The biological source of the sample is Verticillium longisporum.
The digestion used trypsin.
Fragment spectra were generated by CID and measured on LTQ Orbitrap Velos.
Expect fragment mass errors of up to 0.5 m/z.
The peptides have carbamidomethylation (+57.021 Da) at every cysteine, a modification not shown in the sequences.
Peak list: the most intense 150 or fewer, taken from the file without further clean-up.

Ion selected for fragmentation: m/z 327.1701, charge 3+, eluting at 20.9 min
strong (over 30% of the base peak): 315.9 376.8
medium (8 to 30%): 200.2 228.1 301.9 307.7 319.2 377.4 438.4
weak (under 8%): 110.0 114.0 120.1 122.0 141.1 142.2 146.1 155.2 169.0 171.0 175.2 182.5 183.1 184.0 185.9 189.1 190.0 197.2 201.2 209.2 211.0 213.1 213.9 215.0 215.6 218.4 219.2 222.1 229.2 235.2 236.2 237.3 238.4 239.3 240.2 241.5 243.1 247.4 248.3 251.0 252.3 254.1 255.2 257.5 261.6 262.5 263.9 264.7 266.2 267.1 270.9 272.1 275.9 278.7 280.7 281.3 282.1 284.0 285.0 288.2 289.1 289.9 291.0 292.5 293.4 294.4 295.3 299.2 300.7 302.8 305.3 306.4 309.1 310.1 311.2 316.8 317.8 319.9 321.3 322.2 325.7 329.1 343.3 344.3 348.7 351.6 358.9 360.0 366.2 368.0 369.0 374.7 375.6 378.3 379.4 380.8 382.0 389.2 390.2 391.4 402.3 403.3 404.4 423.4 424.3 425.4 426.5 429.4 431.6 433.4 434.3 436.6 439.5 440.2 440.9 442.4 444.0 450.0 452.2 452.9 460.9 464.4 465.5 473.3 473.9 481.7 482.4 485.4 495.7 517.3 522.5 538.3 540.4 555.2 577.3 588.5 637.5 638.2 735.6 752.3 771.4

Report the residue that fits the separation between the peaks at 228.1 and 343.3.
That is a gap of 115.2, so it matches aspartate (D) (residue mass 115.0).

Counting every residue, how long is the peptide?
It contains 8 residues.

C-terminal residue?
R, that is, arginine.

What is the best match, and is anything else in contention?
NIDPDHLR
Confidence in the match: 0.99
Lower-ranked matches: none found

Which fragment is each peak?
376.8 (y6^2); 319.2 (y5^2); 200.2 (a2); 228.1 (b2); 433.4 (y7^2); 310.1 (y5-H2O^2); 368.0 (y6-H2O^2); 343.3 (b3)

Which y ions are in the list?
y5, y6 and y7.

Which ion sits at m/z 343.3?
mz=343.3; ion=b3; description=the first 3 residues (NID), charge 1+

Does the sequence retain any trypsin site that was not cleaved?
No site was missed.

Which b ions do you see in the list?
b2 and b3.